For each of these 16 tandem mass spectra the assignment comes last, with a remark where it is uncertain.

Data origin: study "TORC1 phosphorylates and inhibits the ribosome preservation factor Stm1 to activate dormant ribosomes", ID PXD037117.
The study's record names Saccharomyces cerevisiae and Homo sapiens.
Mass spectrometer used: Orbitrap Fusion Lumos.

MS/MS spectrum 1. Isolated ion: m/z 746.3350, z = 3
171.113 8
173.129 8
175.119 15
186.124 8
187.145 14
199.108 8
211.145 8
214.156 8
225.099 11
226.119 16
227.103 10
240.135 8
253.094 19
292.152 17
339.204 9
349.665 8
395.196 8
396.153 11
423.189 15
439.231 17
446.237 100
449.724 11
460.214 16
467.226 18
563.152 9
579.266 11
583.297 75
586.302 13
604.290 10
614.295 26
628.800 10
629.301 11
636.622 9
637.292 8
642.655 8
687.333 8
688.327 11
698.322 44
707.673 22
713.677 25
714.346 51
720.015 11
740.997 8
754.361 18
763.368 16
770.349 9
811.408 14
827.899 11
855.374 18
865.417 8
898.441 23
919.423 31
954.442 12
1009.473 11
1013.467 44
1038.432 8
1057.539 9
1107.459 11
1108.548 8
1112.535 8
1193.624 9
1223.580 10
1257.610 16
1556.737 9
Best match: TLDHFSS[Phospho]LGSVDSLDHPSSR (confidence 0.55) or TLDHFS[Phospho]SLGSVDSLDHPSSR (confidence 0.40)
The site of the modification is ambiguous.
What each peak is (best match): 171.113 internal LG | 175.119 y1 | 187.145 a2 | 225.099 internal DH-28 | 253.094 internal DH | 292.152 y5^2 | 349.665 y6^2 | 439.231 a4 | 446.237 y4 | 449.724 y8^2 | 467.226 b4 | 583.297 y5 | 586.302 a5 | 614.295 b5 | 628.800 y12^2 | 629.301 y12^2+i | 636.622 y17^3 | 698.322 y6 | 713.677 precursor-98^3 | 763.368 y15-98^2 | 770.349 b14^2 | 811.408 y7 | 898.441 y8 | 1013.467 y9 | 1038.432 b9 | 1107.459 b10-18 | 1112.535 y10 | 1556.737 b15-98

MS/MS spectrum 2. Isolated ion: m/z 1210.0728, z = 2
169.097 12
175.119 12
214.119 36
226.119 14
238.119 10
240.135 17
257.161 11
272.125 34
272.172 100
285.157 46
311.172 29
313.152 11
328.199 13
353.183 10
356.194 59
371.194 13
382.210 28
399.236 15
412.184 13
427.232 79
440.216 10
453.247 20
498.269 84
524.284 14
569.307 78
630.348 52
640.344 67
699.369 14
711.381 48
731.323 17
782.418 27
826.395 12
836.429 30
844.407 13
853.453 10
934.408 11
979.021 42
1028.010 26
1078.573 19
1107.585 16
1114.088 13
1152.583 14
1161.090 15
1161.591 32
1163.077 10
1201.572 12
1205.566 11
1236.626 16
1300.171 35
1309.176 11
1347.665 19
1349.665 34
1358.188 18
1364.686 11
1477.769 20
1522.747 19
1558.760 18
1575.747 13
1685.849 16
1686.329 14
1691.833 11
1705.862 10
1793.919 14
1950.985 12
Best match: EAAVSASDILQESAIHS[Phospho]PGTVEK (confidence 0.99)
What each peak is: 272.125 b3 | 353.183 b4-18 | 371.194 b4 | 440.216 b5-18 | 630.348 y6 | 699.369 y7-98 | 731.323 b8 | 826.395 b9-18 | 836.429 y8-98 | 844.407 b9 | 853.453 y16-98^2 | 934.408 y8 | 1107.585 y11-98 | 1161.090 precursor-98^2 | 1161.591 precursor-98^2+i | 1201.572 precursor-17^2 | 1205.566 y11 | 1236.626 y12-98 | 1364.686 y13-98 | 1477.769 y14-98 | 1575.747 y14 | 1691.833 b17-98 | 1950.985 y19-98

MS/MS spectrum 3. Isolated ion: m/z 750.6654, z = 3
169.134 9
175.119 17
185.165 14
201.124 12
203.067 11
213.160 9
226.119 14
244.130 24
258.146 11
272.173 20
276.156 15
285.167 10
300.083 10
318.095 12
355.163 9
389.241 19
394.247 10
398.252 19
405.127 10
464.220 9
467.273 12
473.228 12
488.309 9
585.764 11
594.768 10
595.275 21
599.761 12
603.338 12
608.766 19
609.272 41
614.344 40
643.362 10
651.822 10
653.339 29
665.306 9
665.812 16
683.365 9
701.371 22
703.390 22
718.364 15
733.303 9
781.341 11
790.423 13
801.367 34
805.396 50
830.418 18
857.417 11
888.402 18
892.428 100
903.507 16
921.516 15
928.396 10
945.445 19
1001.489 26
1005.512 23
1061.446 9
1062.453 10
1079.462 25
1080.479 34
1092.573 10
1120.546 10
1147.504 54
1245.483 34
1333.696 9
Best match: RQLS[Phospho]FSEDSDLSSDDVLEK (confidence 0.98)
What each peak is: 185.165 internal VL-28 | 201.124 internal LS | 203.067 internal DS | 213.160 internal VL | 258.146 y2-18 | 276.156 y2 | 285.167 b2 | 300.083 internal DSD-18 | 318.095 internal DSD | 389.241 y3 | 398.252 b3 | 405.127 internal SSDD | 467.273 b4-98 | 473.228 b8-98^2 | 488.309 y4 | 603.338 y5 | 614.344 b5-98 | 701.371 b6-98 | 718.364 y6 | 781.341 b6-18 | 805.396 y7 | 830.418 b7-98 | 892.428 y8 | 928.396 b7 | 945.445 b8-98 | 1005.512 y9 | 1120.546 y10 | 1147.504 b10-98 | 1245.483 b10

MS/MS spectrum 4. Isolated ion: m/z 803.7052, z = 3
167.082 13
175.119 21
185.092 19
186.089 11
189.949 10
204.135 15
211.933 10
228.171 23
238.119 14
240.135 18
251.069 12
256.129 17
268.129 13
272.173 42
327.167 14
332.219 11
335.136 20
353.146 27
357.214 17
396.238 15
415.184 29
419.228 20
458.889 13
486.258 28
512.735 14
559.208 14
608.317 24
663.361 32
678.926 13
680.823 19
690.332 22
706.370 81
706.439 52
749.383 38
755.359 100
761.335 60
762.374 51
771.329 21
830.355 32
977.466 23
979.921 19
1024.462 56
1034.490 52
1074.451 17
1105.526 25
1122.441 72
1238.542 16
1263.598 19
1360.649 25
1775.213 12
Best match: no confident match

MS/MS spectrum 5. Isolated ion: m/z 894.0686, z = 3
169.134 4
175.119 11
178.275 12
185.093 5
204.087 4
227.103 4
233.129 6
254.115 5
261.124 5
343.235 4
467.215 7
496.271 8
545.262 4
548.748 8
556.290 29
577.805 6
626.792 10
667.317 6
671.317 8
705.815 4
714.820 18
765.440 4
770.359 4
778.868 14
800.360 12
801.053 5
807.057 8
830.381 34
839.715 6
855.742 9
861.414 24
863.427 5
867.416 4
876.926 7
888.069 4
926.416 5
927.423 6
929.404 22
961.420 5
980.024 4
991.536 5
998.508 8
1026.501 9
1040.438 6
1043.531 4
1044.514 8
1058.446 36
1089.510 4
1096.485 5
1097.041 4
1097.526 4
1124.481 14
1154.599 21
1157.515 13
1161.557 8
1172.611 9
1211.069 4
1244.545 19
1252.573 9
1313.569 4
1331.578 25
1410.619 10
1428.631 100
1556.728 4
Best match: YPESNRT[Phospho]PVKPSSVEEEDSFFR (confidence 0.80) or YPES[Phospho]NRTPVKPSSVEEEDSFFR (confidence 0.20)
The site of the modification is ambiguous.
What each peak is (best match): 175.119 y1 | 185.093 internal PS | 227.103 internal PE | 233.129 a2 | 261.124 b2 | 556.290 y4 | 577.805 b10-98^2 | 626.792 b10^2 | 671.317 y5 | 705.815 y12-18^2 | 714.820 y12^2 | 770.359 y13-17^2 | 778.868 y13^2 | 800.360 y6 | 830.381 b7-98 | 839.715 y21^3 | 861.414 precursor-98^3 | 876.926 y15^2 | 888.069 precursor-18^3 | 929.404 y7 | 1026.501 b9-98 | 1040.438 y8-18 | 1058.446 y8 | 1096.485 a9 | 1097.041 y19-98^2 | 1097.526 y19-98^2+i | 1124.481 b9 | 1154.599 b10-98 | 1157.515 y9 | 1161.557 y20-98^2 | 1244.545 y10 | 1252.573 b10 | 1313.569 y11-18 | 1331.578 y11 | 1410.619 y12-18 | 1428.631 y12 | 1556.728 y13

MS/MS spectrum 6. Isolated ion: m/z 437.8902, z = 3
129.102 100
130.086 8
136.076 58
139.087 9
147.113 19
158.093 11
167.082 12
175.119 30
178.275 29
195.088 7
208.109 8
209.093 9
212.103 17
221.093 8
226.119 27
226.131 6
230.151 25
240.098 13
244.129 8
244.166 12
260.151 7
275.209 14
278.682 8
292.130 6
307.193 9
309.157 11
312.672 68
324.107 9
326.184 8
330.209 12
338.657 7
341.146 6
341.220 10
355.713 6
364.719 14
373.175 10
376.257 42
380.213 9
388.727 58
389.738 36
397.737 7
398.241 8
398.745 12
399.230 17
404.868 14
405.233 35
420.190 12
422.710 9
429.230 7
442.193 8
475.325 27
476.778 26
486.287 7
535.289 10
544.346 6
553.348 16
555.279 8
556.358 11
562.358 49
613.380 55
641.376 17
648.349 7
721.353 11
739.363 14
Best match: DKEIS[Phospho]PSVTKK (confidence 0.99)
What each peak is: 129.102 y1-18 | 130.086 y1-17 | 147.113 y1 | 226.119 b2-18 | 244.129 b2 | 275.209 y2 | 330.209 y6^2 | 364.719 y7-98^2 | 373.175 b3 | 376.257 y3 | 405.233 precursor-98^3 | 475.325 y4 | 544.346 y5-18 | 555.279 b5-98 | 562.358 y5 | 739.363 b7-98

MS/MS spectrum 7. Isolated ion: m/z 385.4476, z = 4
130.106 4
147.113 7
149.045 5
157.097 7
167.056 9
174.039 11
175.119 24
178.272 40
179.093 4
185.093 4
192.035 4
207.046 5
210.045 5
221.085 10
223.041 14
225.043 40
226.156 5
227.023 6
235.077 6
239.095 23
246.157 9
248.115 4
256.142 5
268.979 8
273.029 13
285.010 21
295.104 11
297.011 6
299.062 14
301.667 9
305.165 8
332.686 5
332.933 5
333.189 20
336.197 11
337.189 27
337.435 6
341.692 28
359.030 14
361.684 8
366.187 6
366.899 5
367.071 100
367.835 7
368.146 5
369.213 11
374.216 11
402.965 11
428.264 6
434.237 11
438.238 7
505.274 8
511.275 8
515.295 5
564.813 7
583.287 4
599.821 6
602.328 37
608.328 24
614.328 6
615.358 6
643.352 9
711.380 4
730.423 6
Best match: KPSGGS[Phospho]SKKPATSAR (confidence 0.50) or KPSGGSS[Phospho]KKPATSAR (confidence 0.40) or KPS[Phospho]GGSSKKPATSAR (confidence 0.05)
The site of the modification is ambiguous.
What each peak is (best match): 157.097 b3^2 | 175.119 y1 | 226.156 b2 | 246.157 y2 | 301.667 y6^2 | 333.189 y3 | 434.237 y4 | 505.274 y5 | 564.813 y12-98^2 | 583.287 b7-98 | 602.328 y6 | 608.328 y13-98^2 | 711.380 b8-98 | 730.423 y7

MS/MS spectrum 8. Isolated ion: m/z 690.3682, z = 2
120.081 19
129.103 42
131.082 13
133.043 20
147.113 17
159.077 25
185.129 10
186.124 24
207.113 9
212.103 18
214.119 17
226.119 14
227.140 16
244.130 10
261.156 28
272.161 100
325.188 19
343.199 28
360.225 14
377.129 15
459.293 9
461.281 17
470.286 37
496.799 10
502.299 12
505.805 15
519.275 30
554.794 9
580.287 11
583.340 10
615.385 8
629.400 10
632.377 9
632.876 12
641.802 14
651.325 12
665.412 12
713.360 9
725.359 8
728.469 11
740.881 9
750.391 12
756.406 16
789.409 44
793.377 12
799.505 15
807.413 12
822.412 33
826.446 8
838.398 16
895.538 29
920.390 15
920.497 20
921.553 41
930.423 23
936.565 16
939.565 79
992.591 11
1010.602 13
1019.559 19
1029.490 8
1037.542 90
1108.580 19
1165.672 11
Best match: SALAPNLLTS[Phospho]GKK (confidence 0.70) or SALAPNLLT[Phospho]SGKK (confidence 0.25)
The site of the modification is ambiguous.
What each peak is (best match): 129.103 y1-18 | 131.082 a2 | 147.113 y1 | 159.077 b2 | 185.129 internal AL | 186.124 internal GK | 212.103 internal PN | 272.161 b3 | 325.188 b4-18 | 343.199 b4 | 470.286 y9-98^2 | 502.299 y5-98 | 505.805 y10-98^2 | 519.275 y9^2 | 554.794 y10^2 | 615.385 y6-98 | 713.360 y6 | 728.469 y7-98 | 826.446 y7 | 939.565 y9-98 | 1010.602 y10-98 | 1037.542 y9 | 1108.580 y10

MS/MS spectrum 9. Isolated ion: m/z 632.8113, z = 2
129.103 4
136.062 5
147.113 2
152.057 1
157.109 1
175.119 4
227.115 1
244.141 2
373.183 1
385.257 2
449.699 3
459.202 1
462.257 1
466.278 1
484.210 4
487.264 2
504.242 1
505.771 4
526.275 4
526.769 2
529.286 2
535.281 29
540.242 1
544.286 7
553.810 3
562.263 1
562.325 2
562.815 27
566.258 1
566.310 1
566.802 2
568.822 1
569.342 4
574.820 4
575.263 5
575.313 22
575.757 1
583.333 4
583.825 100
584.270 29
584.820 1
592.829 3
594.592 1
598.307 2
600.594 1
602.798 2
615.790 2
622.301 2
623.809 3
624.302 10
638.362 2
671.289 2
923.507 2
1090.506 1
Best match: SRERS[Phospho]PSPLR (confidence 0.95)
What each peak is: 157.109 y1-18 | 175.119 y1 | 227.115 b2-17 | 244.141 b2 | 373.183 b3 | 385.257 y3 | 462.257 y8-98^2 | 529.286 b4 | 569.342 y5 | 583.825 precursor-98^2 | 598.307 b5-98 | 623.809 precursor-18^2 | 624.302 precursor-17^2 | 638.362 y6-98 | 923.507 y8-98 | 1090.506 b9

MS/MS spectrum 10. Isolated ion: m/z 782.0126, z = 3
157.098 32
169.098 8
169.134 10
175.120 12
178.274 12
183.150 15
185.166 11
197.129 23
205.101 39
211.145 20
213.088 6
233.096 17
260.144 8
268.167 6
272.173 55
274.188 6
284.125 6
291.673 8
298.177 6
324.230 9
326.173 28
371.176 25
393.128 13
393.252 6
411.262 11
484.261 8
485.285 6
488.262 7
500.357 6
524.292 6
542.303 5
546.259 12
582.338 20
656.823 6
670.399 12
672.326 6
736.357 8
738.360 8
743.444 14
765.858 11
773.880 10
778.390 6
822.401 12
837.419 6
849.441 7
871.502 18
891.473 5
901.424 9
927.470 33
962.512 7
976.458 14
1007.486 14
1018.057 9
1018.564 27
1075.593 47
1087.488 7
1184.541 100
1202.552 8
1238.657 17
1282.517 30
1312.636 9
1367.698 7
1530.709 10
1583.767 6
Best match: TMC[Carbamidomethyl]PLLSMKPGEYSYFS[Phospho]PR (confidence 0.90) or TMC[Carbamidomethyl]PLLSMKPGEYS[Phospho]YFSPR (confidence 0.05)
The site of the modification is ambiguous.
What each peak is (best match): 175.120 y1 | 183.150 internal PL-28 | 205.101 a2 | 211.145 internal PL | 233.096 b2 | 260.144 internal MK | 272.173 y2 | 284.125 internal PGE | 324.230 internal PLL | 371.176 internal C[Carbamidomethyl]PL | 393.128 b3 | 411.262 internal PLLS | 484.261 internal C[Carbamidomethyl]PLL | 488.262 y4-98 | 542.303 internal PLLSM | 656.823 y11-98^2 | 670.399 internal PLLSMK | 738.360 y6-98 | 765.858 y13-98^2 | 822.401 y14-98^2 | 901.424 y7-98 | 927.470 y16-98^2 | 976.458 y16^2 | 1007.486 y17-98^2 | 1087.488 y9-98 | 1184.541 y10-98 | 1282.517 y10 | 1312.636 y11-98 | 1530.709 y13-98

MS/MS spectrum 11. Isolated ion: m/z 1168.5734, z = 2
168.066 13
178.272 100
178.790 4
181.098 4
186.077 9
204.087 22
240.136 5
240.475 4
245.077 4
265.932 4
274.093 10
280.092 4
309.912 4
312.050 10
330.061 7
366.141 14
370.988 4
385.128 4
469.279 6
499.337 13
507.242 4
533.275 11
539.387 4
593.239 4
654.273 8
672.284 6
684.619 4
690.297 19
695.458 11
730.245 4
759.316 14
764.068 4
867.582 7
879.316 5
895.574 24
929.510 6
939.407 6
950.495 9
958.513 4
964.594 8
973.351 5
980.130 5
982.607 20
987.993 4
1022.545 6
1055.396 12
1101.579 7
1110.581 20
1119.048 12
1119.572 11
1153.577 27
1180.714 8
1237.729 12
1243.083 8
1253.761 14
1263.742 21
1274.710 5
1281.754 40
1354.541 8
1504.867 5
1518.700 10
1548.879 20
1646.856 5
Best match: no reliable match

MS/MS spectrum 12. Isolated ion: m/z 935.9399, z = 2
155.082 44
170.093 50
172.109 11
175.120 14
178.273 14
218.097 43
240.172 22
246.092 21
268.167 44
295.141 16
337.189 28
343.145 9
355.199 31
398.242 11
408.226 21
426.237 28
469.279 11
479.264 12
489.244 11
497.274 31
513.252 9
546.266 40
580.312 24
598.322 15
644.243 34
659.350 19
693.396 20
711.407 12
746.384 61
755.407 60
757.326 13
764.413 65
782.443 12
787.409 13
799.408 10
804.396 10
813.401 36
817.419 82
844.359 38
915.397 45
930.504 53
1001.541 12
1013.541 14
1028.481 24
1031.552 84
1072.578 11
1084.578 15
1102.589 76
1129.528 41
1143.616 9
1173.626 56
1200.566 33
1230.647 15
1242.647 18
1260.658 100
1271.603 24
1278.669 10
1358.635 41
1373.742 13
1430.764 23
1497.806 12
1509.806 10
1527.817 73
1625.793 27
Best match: NMPGLSAATLASLGGTSS[Phospho]R (confidence 0.50) or NMPGLSAATLASLGGTS[Phospho]SR (confidence 0.35) or NMPGLSAATLASLGGT[Phospho]SSR (confidence 0.15)
The site of the modification is ambiguous.
What each peak is (best match): 155.082 internal PG | 175.120 y1 | 218.097 a2 | 246.092 b2 | 268.167 internal PGL | 343.145 b3 | 355.199 internal PGLS | 426.237 internal PGLSA | 489.244 y5-98 | 497.274 internal PGLSAA | 513.252 b5 | 546.266 y6-98 | 644.243 y6 | 659.350 y7-98 | 746.384 y8-98 | 757.326 y7 | 764.413 y17-98^2 | 804.396 y17-18^2 | 813.401 y17^2 | 817.419 y9-98 | 844.359 y8 | 915.397 y9 | 930.504 y10-98 | 1028.481 y10 | 1031.552 y11-98 | 1102.589 y12-98 | 1129.528 y11 | 1173.626 y13-98 | 1200.566 y12 | 1260.658 y14-98 | 1271.603 y13 | 1358.635 y14 | 1373.742 y15-98 | 1430.764 y16-98 | 1527.817 y17-98 | 1625.793 y17

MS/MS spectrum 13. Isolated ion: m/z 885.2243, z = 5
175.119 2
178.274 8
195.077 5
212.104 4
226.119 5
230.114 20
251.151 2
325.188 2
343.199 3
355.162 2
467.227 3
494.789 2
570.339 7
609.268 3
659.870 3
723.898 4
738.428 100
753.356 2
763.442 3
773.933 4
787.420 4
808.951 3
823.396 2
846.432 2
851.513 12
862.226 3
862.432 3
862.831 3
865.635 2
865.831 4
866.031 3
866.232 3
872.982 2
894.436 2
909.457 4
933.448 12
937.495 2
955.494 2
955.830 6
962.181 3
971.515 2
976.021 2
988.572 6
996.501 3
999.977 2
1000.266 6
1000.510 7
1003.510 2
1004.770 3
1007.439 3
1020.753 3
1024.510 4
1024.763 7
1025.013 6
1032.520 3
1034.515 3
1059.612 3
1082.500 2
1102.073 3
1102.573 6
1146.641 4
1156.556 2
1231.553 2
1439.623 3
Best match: unidentified

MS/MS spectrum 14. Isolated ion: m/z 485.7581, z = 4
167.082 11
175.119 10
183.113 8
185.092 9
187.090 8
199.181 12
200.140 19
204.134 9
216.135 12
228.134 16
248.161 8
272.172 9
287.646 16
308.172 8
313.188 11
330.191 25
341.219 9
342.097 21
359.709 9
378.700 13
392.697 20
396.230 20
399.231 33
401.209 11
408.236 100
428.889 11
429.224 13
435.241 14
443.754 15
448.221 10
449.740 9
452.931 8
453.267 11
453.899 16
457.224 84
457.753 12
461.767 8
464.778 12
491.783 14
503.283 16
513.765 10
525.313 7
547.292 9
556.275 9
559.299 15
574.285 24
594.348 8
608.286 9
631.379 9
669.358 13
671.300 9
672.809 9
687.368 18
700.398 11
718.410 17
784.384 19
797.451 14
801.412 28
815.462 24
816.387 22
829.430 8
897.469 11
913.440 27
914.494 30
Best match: SKKDDINLLPSKSS[Phospho]VTK (confidence 0.50) or SKKDDINLLPSKS[Phospho]SVTK (confidence 0.40)
The site of the modification is ambiguous.
What each peak is (best match): 167.082 internal PS-18 | 185.092 internal PS | 200.140 internal IN-28 | 216.135 b2 | 228.134 internal IN | 248.161 y2 | 287.646 b5^2 | 313.188 internal PSK | 341.219 internal INL | 359.709 y7-98^2 | 392.697 b7-17^2 | 401.209 b7^2 | 408.236 y8-98^2 | 448.221 y8-18^2 | 457.224 y8^2 | 457.753 b8^2 | 464.778 y9-98^2 | 503.283 y5-98 | 513.765 y9^2 | 556.275 b5-18 | 574.285 b5 | 631.379 y6-98 | 669.358 b6-18 | 687.368 b6 | 718.410 y7-98 | 784.384 b7-17 | 801.412 b7 | 815.462 y8-98 | 816.387 y7 | 913.440 y8 | 914.494 b8

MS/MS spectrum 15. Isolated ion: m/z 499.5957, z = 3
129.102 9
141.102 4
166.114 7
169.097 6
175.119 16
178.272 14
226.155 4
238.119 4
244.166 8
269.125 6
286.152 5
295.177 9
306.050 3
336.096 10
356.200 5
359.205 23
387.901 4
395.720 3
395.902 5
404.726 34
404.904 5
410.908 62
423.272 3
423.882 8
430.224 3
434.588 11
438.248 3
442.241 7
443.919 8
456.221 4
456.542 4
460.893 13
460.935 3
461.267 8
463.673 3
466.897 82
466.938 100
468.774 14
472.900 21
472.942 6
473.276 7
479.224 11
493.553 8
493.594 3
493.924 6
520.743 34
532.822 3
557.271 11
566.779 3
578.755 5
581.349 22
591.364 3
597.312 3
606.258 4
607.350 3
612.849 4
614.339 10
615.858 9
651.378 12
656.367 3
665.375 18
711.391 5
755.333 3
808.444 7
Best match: PAS[Phospho]PKKPPPGERR (confidence 0.99)
What each peak is: 141.102 a2 | 166.114 y2^2 | 169.097 b2 | 175.119 y1 | 238.119 b3-98 | 336.096 b3 | 356.200 y6^2 | 387.901 y10^3 | 395.720 y7-18^2 | 404.726 y7^2 | 466.938 precursor-98^3 | 468.774 y8^2 | 493.594 precursor-18^3 | 493.924 precursor-17^3 | 532.822 y9^2 | 581.349 y10^2 | 591.364 b6-98 | 597.312 y5-17 | 612.849 b12-98^2 | 614.339 y5 | 615.858 y11-98^2 | 651.378 y12-98^2 | 711.391 y6 | 808.444 y7

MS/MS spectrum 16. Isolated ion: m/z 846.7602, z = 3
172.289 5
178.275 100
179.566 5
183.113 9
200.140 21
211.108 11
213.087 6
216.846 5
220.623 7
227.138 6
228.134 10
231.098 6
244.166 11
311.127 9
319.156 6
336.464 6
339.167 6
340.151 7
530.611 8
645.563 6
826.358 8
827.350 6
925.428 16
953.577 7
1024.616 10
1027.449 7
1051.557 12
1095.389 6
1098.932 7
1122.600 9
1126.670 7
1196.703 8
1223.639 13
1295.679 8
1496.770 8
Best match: no confident match